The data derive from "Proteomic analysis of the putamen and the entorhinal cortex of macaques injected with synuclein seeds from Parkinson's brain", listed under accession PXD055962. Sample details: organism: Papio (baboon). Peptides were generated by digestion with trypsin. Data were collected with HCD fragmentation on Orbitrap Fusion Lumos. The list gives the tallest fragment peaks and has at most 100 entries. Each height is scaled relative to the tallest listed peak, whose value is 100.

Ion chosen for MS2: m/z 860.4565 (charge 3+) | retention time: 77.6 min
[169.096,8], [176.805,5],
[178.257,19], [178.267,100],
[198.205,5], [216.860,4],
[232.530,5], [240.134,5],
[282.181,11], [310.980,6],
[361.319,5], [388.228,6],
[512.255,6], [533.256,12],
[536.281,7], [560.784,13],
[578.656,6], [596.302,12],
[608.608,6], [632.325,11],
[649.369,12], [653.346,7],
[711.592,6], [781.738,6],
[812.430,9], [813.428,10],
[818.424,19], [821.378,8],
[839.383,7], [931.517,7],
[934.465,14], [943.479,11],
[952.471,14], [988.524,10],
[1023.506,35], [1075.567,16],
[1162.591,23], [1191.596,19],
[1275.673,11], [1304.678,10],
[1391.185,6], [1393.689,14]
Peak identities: y4 = 533.256; y5 = 632.325; y7 = 818.424; y9 = 988.524; y10 = 1075.567; y11 = 1162.591; y12 = 1275.673; b5 = 536.281; b8 = 839.383; b9 = 952.471; b10 = 1023.506; b10^2+ = 512.255; b11^2+ = 560.784; b12 = 1191.596; b12^2+ = 596.302; b13 = 1304.678; b8-H2O = 821.378; b9-H2O = 934.465; int. AP = 169.096; int. APA = 240.134; int. IAP = 282.181
Candidates, best first:
* AVDHIN[Deamidated]STIAPALISSGLSVVEQEK (confidence 0.95)
Elemental formula: C112H187N29O40 | Monoisotopic mass: 2578.3490 Da | Precursor error: -0.5 ppm | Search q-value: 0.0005 | Protein match: phosphopyruvate hydratase (ENO2, A0A096MTX5) | Residues: 65-89 | Neutral mass: 2578.348 Da